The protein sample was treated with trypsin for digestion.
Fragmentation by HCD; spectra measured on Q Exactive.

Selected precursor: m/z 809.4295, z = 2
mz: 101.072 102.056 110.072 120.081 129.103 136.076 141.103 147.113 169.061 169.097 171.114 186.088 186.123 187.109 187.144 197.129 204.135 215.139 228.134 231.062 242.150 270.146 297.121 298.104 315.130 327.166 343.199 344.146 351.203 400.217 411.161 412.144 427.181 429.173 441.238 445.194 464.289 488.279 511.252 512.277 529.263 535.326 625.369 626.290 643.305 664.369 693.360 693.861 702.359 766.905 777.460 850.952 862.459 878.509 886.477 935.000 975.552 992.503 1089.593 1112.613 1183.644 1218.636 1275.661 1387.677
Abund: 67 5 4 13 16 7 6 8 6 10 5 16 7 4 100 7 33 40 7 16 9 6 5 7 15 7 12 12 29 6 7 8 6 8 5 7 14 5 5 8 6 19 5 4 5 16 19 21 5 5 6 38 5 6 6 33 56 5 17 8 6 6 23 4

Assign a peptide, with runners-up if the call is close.
TLQGENPTLEALFGK (confidence 0.99)

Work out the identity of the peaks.
147.113 (y1) | 204.135 (y2) | 351.203 (y3) | 464.289 (y4) | 535.326 (y5) | 664.369 (y6) | 777.460 (y7) | 878.509 (y8) | 975.552 (y9) | 488.279 (y9²⁺) | 1089.593 (y10) | 1218.636 (y11) | 1275.661 (y12) | 702.359 (y13²⁺) | 215.139 (b2) | 343.199 (b3) | 400.217 (b4) | 529.263 (b5) | 643.305 (b6) | 129.103 (y1-H2O) | 186.123 (y2-H2O) | 187.109 (y2-NH3) | 693.360 (y13-H2O²⁺) | 197.129 (b2-H2O) | 511.252 (b5-H2O) | 187.144 (a2) | 186.088 (QG internal) | 242.150 (LQ internal) | 297.121 (QGE-H2O internal) | 315.130 (QGE internal) | 429.173 (QGEN internal) | 441.238 (PTLE internal) | 101.072 (imm(Q)) | 102.056 (imm(E)) | 120.081 (imm(F)) | 693.861 (y13-H2O²⁺+i)

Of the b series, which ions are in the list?
b2, b3, b4, b5 and b6.

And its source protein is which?
Uncharacterized protein (AXG93_3556s1030, A0A176WJB8), residues 912 to 926.